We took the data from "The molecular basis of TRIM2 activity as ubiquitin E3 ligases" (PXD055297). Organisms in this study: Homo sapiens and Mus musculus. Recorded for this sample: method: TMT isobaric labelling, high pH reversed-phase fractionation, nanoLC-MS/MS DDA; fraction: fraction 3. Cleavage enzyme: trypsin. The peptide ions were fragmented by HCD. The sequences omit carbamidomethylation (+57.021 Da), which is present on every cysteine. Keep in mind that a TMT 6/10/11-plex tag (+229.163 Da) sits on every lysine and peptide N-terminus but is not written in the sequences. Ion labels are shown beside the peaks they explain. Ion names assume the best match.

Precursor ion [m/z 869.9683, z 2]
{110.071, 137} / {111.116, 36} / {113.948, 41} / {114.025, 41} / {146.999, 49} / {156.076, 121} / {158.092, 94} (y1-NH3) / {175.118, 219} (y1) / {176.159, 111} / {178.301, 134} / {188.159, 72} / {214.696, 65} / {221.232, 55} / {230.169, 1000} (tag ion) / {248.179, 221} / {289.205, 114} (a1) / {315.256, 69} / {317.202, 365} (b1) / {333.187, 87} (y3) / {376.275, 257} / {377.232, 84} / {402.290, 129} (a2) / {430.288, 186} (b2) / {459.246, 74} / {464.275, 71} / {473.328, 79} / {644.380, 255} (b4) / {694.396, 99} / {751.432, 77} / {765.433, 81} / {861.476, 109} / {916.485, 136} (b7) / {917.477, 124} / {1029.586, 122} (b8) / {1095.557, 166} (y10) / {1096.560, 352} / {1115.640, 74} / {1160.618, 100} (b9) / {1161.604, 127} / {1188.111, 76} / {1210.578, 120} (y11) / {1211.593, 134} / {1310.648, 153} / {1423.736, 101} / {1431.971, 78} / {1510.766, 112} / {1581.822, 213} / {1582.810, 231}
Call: SIVDTNGIMVFGTR, firm
Modifications: only the fixed ones
Molecular formula: C73[13C]4H128N19[15N]O23S
Calculated mass: 1737.9286 Da
Precursor mass error: -3.8 ppm
Share of listed intensity explained: 44%
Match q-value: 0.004